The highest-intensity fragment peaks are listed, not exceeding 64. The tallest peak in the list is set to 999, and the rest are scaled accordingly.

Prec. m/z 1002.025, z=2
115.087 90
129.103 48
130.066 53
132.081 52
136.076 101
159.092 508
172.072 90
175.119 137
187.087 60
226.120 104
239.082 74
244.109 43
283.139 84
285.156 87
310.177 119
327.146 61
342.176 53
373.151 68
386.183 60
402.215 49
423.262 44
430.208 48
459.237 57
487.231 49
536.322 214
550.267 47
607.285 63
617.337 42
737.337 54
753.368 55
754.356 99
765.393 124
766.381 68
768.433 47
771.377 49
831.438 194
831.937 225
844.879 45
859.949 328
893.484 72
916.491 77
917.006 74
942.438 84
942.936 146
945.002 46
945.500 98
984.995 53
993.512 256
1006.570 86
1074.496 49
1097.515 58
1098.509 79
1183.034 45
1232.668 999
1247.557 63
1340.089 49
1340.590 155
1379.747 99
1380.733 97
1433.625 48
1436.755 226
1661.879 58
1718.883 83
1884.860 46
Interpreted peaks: 175.119 -> y1; 536.322 -> y4; 765.393 -> y6; 893.484 -> y7; 1006.570 -> y8; 1232.668 -> y10; 1379.747 -> y11; 1436.755 -> y12; 1661.879 -> y14; 831.438 -> y14^2; 1718.883 -> y15; 859.949 -> y15^2; 916.491 -> y16^2; 945.002 -> y17^2; 172.072 -> b2; 285.156 -> b3; 342.176 -> b4; 771.377 -> b8; 550.267 -> b6-NH3; 607.285 -> b7-NH3; 753.368 -> b8-H2O; 754.356 -> b8-NH3; 993.512 -> p-NH3^2; 226.120 -> int. PQ; 283.139 -> int. GPQ; 430.208 -> int. PQGF; 831.937 -> y14^2 isotope; 945.500 -> y17^2 isotope
Proposed sequence: NGLGPQGFPELKNDTFLR
Match confidence: 99%
Mods: none | Elemental formula: C90H139N25O27 | Calculated monoisotopic mass: 2002.0272 Da | Explained intensity: 59% | Cleavages seen: 12 of 17 | Protein match: Uroporphyrinogen decarboxylase (UROD, P06132) | Organism: Homo sapiens

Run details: Species of origin: Homo sapiens. Fragmentation | HCD.